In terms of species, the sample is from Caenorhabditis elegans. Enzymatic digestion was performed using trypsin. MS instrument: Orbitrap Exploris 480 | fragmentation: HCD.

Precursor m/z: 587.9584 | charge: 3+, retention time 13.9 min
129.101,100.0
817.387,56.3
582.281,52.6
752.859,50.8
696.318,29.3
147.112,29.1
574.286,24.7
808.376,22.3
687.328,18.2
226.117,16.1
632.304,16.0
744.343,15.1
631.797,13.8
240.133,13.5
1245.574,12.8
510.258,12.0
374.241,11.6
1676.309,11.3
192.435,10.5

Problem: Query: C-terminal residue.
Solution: K, that is, lysine.

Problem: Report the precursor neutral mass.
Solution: Using (m/z − 1.00728) × 3, the mass is 1760.853 Da.

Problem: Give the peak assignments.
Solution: 129.101 (y1-H2O); 147.112 (y1); 240.133 (b2-H2O); 574.286 (y10++); 582.281 (precursor-NH3+++); 631.797 (y11++); 632.304 (y11++ M+1); 687.328 (b12++); 696.318 (y12++); 744.343 (b6); 752.859 (y13++); 808.376 (b14++); 817.387 (y14++); 1245.574 (y11-NH3)

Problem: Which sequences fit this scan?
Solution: KEIEDETDRVTGQNK
P(correct): 0.99
Lower-ranked matches: none

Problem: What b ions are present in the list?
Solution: b6, b12 and b14.

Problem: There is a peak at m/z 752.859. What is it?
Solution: The ion observed at m/z 752.859 is y13++. It represents the last 13 residues (IEDETDRVTGQNK), charge 2+.

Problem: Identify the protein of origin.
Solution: Dynamin (dyn-1, P39055), residues 101 to 115.

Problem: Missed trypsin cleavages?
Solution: Yes, 2: after K1 and R9.